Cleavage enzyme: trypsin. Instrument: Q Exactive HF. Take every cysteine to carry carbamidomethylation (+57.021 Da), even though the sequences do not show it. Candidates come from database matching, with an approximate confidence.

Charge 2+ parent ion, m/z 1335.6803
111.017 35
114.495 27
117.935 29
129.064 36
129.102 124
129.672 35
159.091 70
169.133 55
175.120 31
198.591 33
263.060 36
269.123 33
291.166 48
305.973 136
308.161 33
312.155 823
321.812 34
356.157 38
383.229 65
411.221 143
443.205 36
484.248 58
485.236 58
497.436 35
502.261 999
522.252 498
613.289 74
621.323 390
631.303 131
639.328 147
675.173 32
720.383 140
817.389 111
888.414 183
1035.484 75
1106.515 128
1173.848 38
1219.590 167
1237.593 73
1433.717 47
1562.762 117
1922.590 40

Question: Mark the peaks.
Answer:
502.261	y5
312.155	int. PVD
522.252	b5
621.323	b6
888.414	y8
1219.590	y11
639.328	int. PVDVVE
411.221	int. VPVD
720.383	b7
631.303	y6
1106.515	y10
129.102	y1-H2O
1562.762	y14
817.389	y7
1035.484	y9
613.289	y6-H2O
1237.593	b11
159.091	imm W
485.236	y5-NH3
484.248	y5-H2O
291.166	y3
1433.717	y13
356.157	int. PNGS
269.123	int. PNG
308.161	b3

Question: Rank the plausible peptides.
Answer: (-17.03)-QVPVDVVEMKETIIAFAWEPNGSK
Estimated probability: 99%
Alternatives: -

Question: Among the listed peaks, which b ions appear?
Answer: b3, b5, b6, b7 and b11.